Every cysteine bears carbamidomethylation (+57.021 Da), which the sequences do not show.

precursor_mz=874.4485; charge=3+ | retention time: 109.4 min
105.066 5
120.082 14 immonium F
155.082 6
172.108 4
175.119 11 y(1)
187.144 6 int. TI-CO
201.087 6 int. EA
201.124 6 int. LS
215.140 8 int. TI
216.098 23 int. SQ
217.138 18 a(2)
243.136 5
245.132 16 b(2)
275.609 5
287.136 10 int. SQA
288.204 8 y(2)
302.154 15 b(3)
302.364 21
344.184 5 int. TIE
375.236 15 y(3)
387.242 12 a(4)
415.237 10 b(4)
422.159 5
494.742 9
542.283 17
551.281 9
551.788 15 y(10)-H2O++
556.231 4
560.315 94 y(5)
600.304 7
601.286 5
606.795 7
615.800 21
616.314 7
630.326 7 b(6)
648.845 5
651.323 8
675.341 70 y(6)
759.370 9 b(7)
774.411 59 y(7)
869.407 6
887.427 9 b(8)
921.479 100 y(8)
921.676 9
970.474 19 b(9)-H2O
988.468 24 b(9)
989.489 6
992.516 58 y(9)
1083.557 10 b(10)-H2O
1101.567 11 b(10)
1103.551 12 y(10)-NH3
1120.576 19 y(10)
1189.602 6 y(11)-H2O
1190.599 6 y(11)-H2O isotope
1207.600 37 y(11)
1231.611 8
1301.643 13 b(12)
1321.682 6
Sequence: MLGLSQEQTIEALSQAFVDGQSLR - 99%
Bonds covered: 19 of 23; Source protein: Probable 2-methylcitrate dehydratase (PDH1, Q12428); Stretches of unproven order: M1-L2, S5-Q6, E11-A12, G20-Q21

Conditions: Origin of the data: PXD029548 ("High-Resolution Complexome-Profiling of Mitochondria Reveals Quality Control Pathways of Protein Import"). Biological source: Saccharomyces cerevisiae. Complexome profiling of yeast mitochondria: digitonin-solubilised mitochondrial protein assemblies were separated by blue native gel electrophoresis, the gel lane was cryo-sliced into 0.3 mm slices and each slice was analysed by quantitative LC-MS to build abundance-mass profiles for the mitochondrial proteome. The profiles were used to find assemblies and quality-control factors at the protein import gate. Experimental condition: material: isolated mitochondria; extract: digitonin-solubilised protein complexes, blue native gel slice; fraction: gel slice 113. Proteolysis was carried out with trypsin. Instrument of acquisition: Orbitrap Exploris 480.